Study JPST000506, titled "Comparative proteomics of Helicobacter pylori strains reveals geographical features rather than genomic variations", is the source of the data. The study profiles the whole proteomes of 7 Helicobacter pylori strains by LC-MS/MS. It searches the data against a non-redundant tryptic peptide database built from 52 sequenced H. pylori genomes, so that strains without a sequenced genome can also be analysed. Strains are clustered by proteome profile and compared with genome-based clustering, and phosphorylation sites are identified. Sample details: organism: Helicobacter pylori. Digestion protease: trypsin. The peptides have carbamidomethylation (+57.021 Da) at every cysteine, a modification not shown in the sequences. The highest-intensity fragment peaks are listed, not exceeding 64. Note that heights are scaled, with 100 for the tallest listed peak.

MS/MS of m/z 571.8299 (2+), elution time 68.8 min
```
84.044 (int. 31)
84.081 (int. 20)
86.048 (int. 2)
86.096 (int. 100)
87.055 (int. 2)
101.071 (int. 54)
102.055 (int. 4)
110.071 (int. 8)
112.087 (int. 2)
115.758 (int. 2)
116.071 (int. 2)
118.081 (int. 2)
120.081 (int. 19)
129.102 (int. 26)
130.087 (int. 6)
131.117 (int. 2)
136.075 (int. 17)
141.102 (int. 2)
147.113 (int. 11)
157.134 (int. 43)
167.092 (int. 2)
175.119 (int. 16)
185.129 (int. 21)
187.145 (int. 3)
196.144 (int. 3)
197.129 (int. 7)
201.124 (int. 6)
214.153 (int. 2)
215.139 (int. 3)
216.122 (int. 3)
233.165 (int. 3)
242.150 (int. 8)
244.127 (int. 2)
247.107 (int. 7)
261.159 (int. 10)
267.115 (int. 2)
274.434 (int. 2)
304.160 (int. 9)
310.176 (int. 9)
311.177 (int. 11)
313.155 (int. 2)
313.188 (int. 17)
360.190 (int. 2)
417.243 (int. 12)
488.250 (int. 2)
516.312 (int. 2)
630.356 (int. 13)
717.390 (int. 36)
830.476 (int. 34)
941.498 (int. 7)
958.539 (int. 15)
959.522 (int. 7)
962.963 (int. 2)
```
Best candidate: ALQLSNVLER, very high
PTMs: none
Calculated mass: 1141.6455 Da
Bond coverage: 8 of 9
From protein: Neuraminyllactose-binding hemagglutinin (F7218_05985, A0A7K1P149)
Precursor neutral mass: 1141.645 Da
Termini: one end was not made by the enzyme
Annotation: imm L/I at 86.10, imm Q at 101.07, a2 at 157.13, y6 at 717.39, y7 at 830.48, imm E-H2O at 84.04, b2 at 185.13, b3 at 313.19, y1 at 175.12, y8 at 958.54, y5 at 630.36, y3 at 417.24, y2 at 304.16, internal-LQ at 242.15, y8-NH3 at 941.50, internal-LS at 201.12, imm E at 102.06, internal-LQ-CO at 214.15, y4 at 516.31, imm N at 87.06, imm R-NH3 at 112.09